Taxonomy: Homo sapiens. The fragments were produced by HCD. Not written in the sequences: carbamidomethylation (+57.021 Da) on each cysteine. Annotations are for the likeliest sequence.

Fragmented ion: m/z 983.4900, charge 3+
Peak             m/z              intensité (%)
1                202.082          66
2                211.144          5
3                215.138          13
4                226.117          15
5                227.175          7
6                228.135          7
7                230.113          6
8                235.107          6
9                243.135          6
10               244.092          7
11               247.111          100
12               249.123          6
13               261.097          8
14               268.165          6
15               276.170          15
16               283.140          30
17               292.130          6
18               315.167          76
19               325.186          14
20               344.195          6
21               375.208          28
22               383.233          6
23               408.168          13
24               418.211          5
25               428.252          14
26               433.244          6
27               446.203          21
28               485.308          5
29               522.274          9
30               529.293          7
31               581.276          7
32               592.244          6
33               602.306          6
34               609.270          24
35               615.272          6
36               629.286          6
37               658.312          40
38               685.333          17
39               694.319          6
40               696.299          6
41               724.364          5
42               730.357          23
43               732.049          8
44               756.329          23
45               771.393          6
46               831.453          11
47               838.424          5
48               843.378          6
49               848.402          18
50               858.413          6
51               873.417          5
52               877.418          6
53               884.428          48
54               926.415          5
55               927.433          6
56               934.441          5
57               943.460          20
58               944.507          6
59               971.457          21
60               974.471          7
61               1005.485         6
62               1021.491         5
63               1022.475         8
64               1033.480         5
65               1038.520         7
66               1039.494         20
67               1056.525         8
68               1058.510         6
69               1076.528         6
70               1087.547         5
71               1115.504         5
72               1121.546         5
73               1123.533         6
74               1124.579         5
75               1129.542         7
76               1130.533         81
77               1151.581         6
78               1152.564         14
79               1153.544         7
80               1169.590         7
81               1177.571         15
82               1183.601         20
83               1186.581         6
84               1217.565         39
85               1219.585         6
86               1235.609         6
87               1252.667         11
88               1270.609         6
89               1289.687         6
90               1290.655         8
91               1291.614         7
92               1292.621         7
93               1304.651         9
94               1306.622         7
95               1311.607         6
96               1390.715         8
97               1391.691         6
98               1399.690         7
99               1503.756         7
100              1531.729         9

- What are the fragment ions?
  247.111 y2 +PM | 375.208 y3 +K | 522.274 y4 +F | 685.333 y5 +Y | 848.402 y6 +Y | 1033.480 y8 +GQ | 1130.533 y9 +P | 1217.565 y10 +S | 1531.729 y13 +SNL | 202.082 b2 +SN | 315.167 b3 +L | 428.252 b4 +L | 529.293 b5 +T | 1056.525 b10 | 926.415 b9-NH3 | 1038.520 b10-H2O | 1039.494 b10-NH3 | 1252.667 b12-H2O | 1391.691 b25-NH3^2 | 215.138 internal LT | 227.175 internal LL | 228.135 internal NL | 230.113 internal TQ | 235.107 internal FS | 244.092 internal QD | 249.123 internal TF | 276.170 internal FK | 283.140 internal PGQ | 292.130 internal QY | 446.203 internal PGQY | 609.270 internal PGQYY | 756.329 internal PGQYYF

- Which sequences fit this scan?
  #1 SNLLTQDNGILTFSNLSPGQYYFKPM 0.99

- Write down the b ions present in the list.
  b2, b3, b4, b5 and b10.

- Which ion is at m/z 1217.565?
  The ion y10 accounts for m/z 1217.565: the last 10 residues (SPGQYYFKPM), charge 1+.